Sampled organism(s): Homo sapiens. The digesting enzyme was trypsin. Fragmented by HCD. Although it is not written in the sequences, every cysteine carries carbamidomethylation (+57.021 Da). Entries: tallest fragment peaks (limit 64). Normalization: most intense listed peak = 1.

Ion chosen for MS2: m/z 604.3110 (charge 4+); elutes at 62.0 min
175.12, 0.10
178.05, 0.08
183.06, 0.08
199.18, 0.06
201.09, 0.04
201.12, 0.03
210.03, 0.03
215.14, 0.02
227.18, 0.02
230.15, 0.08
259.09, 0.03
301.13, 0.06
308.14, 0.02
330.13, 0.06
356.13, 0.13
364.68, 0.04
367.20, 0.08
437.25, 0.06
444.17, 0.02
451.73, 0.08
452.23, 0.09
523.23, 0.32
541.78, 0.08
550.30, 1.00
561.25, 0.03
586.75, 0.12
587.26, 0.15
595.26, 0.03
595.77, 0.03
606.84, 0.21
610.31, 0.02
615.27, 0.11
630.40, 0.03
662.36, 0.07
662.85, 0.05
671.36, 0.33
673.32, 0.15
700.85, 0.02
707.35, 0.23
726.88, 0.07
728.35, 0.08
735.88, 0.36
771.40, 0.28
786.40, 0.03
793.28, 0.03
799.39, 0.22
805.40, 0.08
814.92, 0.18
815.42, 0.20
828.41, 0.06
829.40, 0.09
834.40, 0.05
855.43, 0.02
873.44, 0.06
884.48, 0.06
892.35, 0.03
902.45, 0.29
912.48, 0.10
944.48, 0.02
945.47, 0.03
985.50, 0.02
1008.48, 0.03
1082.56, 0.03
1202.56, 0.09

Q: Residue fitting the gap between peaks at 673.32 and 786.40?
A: Gap of 113.08 observed, consistent with residue mass 113.08 for leucine or isoleucine (L/I).

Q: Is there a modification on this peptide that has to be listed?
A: No, nothing to report.

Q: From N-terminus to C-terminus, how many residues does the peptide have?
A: 22 residues.

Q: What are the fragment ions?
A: 175.12 (y1), 630.40 (y5), 437.25 (y7^2), 550.30 (y9^2), 367.20 (y9^3), 606.84 (y10^2), 671.36 (y11^2), 735.88 (y12^2), 771.40 (y13^2), 814.92 (y14^2), 230.15 (b2), 673.32 (b7), 786.40 (b8), 873.44 (b9), 944.48 (b10), 1202.56 (b12), 828.41 (b16^2), 985.50 (y8-NH3), 1082.56 (y9-NH3), 541.78 (y9-NH3^2), 662.36 (y11-H2O^2), 662.85 (y11-NH3^2), 726.88 (y12-H2O^2), 855.43 (b9-H2O), 201.09 (internal AE), 201.12 (internal LS), 259.09 (internal EE), 330.13 (internal AEE), 815.42 (y14^2+i)

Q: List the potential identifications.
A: TKVGDGDLSAEEIPENEVSLRR - 99%

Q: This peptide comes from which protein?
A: Ribosomal RNA processing protein 1 homolog B (RRP1B, Q14684), residues 237 to 258.

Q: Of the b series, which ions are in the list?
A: b2, b7, b8, b9, b10, b12 and b16.

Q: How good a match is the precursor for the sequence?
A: Theoretical m/z = 604.3094, thus error = +2.6 ppm.